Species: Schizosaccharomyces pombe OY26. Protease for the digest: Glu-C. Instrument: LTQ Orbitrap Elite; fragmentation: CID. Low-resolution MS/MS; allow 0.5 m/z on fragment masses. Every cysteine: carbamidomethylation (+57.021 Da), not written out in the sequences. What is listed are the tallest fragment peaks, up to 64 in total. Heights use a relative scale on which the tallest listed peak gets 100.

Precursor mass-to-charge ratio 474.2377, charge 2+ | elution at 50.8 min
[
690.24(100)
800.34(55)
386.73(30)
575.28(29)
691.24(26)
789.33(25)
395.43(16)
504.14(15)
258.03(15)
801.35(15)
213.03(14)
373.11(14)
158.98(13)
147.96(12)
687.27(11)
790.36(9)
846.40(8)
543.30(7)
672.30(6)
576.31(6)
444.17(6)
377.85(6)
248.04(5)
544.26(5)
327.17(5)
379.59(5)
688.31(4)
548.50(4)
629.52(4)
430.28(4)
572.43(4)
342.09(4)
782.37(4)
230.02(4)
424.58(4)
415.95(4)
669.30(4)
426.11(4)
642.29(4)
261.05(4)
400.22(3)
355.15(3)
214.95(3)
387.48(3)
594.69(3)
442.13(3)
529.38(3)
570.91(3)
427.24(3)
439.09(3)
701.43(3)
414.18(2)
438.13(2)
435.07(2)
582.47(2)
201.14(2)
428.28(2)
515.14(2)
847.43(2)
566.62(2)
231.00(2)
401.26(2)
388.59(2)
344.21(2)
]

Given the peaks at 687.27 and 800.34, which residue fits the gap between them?
The residue mass of leucine or isoleucine (L/I) is 113.08, which matches the gap of 113.07.

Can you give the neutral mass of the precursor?
946.461 Da; that is (m/z − 1.00728) times 2.

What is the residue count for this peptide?
9 residues.

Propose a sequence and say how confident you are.
TGVDAKDIE
How sure: 0.99

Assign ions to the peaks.
690.24 y6, 800.34 b8, 575.28 y5, 691.24 y6 M+1, 789.33 y7, 395.43 y7++, 504.14 y4, 258.03 b3, 801.35 b8 M+1, 373.11 b4, 158.98 b2, 147.96 y1, 687.27 b7, 790.36 y7 M+1, 846.40 y8, 672.30 y6-H2O, 576.31 y5 M+1, 444.17 b5, 688.31 b7 M+1, 782.37 b8-H2O, 230.02 a3, 669.30 b7-H2O, 426.11 b5-H2O, 261.05 y2, 355.15 b4-H2O, 847.43 y8 M+1

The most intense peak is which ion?
m/z 690.24 is assigned as y6, that is, the last 6 residues (DAKDIE), charge 1+.